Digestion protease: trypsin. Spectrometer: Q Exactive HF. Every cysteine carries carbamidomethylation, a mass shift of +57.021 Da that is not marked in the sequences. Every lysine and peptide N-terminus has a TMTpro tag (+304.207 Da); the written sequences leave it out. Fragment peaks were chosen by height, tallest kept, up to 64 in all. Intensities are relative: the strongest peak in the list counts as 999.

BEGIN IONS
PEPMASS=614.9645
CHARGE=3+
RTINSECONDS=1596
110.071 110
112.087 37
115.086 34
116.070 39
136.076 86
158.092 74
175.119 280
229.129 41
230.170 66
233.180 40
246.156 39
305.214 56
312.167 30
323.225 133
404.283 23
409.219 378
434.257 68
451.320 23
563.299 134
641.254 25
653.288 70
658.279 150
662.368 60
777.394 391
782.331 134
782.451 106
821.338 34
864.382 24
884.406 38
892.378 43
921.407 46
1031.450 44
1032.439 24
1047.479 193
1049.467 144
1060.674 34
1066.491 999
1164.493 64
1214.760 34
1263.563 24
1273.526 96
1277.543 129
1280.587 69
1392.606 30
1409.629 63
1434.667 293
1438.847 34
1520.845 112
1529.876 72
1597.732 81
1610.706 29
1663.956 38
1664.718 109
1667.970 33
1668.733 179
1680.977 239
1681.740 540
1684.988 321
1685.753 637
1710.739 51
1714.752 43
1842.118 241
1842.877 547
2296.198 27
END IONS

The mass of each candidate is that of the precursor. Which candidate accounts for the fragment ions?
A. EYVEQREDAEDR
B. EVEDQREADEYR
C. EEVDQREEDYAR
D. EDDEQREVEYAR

Answer: C

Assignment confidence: 99%
Identified fragments:
m/z 112.09: immonium R-NH3
m/z 136.08: immonium Y
m/z 158.09: y1-NH3
m/z 175.12: y1
m/z 229.13: y2-NH3
m/z 246.16: y2
m/z 305.21: intact tag
m/z 409.22: y3
m/z 434.26: b1
m/z 563.30: b2
m/z 653.29: y5
m/z 662.37: b3
m/z 777.39: b4
m/z 782.33: y6
m/z 921.41: y7-NH3
m/z 1049.47: y8-NH3
m/z 1066.49: y8
m/z 1164.49: y9-NH3
m/z 1263.56: y10-NH3
m/z 1280.59: y10
m/z 1392.61: y11-NH3
m/z 1409.63: y11
m/z 1434.67: b9
m/z 1597.73: b10
m/z 1842.88: precursor